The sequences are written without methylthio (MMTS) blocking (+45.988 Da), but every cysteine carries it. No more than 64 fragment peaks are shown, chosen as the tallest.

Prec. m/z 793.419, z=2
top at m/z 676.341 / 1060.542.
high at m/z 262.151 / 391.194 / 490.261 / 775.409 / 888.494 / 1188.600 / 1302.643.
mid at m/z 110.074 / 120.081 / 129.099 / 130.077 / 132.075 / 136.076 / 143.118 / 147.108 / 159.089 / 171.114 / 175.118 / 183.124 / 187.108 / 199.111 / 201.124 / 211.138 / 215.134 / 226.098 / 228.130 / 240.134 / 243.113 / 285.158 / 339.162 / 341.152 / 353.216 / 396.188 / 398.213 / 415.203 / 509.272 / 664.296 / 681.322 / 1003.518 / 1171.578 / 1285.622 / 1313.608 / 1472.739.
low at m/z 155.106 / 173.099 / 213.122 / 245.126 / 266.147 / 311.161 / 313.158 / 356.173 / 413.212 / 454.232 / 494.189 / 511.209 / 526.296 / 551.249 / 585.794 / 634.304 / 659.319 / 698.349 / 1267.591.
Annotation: 175.118: y1, 262.151: y2, 391.194: y3, 490.261: y4, 676.341: y5, 775.409: y6, 888.494: y7, 1003.518: y8, 1060.542: y9, 1188.600: y10, 1302.643: y11, 1472.739: y13, 171.114: b2, 526.296: b5, 698.349: b7, 245.126: y2-NH3, 659.319: y5-NH3, 1171.578: y10-NH3, 585.794: y10-H2O++, 1285.622: y11-NH3, 509.272: b5-NH3, 681.322: b7-NH3, 143.118: a2, 285.158: int GLN, 413.212: int GLNQ
Peptide call: LGLNQGDLVWVESR
Match probability: 99%
PTMs: none; Monoisotopic mass: 1584.8260 Da; Intensity explained: 64%; From protein: Periplasmic nitrate reductase (napA, A8FLJ3); Location: 852-865

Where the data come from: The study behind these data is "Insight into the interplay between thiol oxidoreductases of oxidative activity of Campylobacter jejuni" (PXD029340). The specimen is from Campylobacter jejuni subsp. jejuni 81116. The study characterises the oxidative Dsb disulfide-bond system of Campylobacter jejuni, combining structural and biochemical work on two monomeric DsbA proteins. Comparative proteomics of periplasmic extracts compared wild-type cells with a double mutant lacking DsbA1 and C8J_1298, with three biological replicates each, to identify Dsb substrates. Digested with trypsin. Instrument = Q Exactive.